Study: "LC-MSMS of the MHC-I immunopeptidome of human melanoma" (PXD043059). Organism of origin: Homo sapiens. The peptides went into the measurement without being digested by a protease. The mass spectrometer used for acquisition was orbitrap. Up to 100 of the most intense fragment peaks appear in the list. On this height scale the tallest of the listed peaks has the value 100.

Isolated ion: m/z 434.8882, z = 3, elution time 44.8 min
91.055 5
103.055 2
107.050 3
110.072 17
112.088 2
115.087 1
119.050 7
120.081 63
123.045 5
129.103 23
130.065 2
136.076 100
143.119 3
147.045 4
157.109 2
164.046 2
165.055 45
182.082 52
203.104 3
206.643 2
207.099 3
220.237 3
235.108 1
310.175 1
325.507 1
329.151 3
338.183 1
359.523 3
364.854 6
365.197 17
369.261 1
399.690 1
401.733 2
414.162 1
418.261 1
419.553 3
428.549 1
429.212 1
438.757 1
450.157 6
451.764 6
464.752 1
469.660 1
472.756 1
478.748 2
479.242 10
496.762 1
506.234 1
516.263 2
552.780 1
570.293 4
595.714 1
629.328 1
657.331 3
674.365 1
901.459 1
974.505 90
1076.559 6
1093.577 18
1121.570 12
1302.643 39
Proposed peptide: RVRMMKGDFY (confidence 99%)
PTMs: none
Monoisotopic mass: 1301.6373 Da
Explained intensity: 66%
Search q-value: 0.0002
Source protein: RNA-binding protein FXR2 (FXR2, P51116)
Peak identities: imm R-17 112.088, imm F 120.081, imm Y 136.076, y1 182.082, b3^2+ 206.643, y2 329.151, b6^2+ 401.733, p-17^3+ 429.212, b8-18^2+ 478.748, b8-17^2+ 479.242, b9-17^2+ 552.780, b5-17 657.331, b5 674.365, b8 974.505, a9 1093.577, b9 1121.570, p 1302.643